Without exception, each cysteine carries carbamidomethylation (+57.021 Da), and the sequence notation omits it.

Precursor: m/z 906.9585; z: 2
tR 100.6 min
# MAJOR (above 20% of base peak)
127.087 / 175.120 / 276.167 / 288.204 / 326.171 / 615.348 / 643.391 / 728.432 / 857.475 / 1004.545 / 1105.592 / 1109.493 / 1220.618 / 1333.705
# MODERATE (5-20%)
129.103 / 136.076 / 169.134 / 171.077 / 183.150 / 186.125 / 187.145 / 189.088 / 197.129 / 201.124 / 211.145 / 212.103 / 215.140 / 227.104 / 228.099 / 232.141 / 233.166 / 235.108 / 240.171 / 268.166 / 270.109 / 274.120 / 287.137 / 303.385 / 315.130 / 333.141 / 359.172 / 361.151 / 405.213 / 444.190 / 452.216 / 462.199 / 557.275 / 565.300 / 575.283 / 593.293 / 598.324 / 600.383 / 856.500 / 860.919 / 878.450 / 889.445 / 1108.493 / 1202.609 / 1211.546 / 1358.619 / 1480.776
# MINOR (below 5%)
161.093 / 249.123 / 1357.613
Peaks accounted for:
| m/z | ion |
|---|---|
| 175.120 | y_1+ +R |
| 276.167 | y_2+ +T |
| 405.213 | y_3+ +E |
| 615.348 | y_5+ +PI |
| 728.432 | y_6+ +I |
| 857.475 | y_7+ +E |
| 1004.545 | y_8+ +F |
| 1105.592 | y_9+ +T |
| 1220.618 | y_10+ +D |
| 1333.705 | y_11+ +L |
| 1480.776 | y_12+ +F |
| 189.088 | b_2+ +TS |
| 333.141 | b_4+ +GS |
| 593.293 | b_6+ +FL |
| 598.324 | y_5-NH3+ |
| 1202.609 | y_10-H2O+ |
| 171.077 | b_2-H2O+ |
| 228.099 | b_3-H2O+ |
| 315.130 | b_4-H2O+ |
| 462.199 | b_5-H2O+ |
| 575.283 | b_6-H2O+ |
| 161.093 | a_2+ |
| 565.300 | a_6+ |
| 183.150 | int. IP-CO |
| 211.145 | int. IP |
| 235.108 | int. SF |
| 249.123 | int. TF |
Candidate: TSGSFLDTFEIPIETR (prob. 50%); alternatively TSGSFLDTFEIPLETR (prob. 50%)
The sequence fits with Ile and with Leu.
Observed mass: 1811.902 Da

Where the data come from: Sample origin: Methanococcus maripaludis. Experimental condition: strain: JJ (DSM 2067); genome: CP026606; material: cells; medium: McSe medium. Enzymatic digestion was performed using trypsin. The spectra come from Q Exactive, and fragmentation was by HCD.